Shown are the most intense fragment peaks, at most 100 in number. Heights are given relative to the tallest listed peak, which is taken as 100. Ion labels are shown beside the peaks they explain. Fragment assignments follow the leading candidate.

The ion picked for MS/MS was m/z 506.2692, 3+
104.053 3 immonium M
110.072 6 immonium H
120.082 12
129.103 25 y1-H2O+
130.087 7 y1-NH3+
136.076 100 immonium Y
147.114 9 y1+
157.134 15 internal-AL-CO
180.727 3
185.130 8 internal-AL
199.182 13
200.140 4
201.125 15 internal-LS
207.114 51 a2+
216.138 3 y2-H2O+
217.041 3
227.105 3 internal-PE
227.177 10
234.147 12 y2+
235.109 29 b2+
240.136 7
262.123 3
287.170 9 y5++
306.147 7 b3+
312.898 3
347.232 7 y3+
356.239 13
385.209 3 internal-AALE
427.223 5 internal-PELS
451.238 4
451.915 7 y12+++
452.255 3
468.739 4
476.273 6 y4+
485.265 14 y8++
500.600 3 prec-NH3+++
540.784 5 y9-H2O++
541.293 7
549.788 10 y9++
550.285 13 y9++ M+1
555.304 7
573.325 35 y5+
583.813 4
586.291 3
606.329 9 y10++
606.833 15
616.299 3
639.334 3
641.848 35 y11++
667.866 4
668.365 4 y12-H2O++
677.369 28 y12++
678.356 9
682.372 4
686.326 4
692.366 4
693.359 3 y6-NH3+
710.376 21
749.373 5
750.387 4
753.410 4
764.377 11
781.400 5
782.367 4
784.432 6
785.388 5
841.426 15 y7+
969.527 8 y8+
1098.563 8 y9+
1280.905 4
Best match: YAALEKMHPELSK (very high, 99%)
Calculated mass: 1515.7755 Da | Precursor mass error: +6.7 ppm | Explained intensity: 71% | Cleavages seen: 11 of 12 | Source protein: Pyruvate:ferredoxin oxidoreductase (nifJ, A0A4P6HK05) | Protein positions: 1133-1145

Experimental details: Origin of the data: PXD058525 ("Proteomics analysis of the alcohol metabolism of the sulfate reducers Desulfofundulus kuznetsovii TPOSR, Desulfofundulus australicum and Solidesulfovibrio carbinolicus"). Experimental condition: material: cells; genotype: wild type; treatment: electron donor: ethanol; dose: 20 mM; medium: sulfate basal medium with cobalt and vitamin B12; time: mid-exponential phase. Proteins were cut into peptides with trypsin. The fragmentation method was HCD, and the measurements were made on Orbitrap Exploris 480.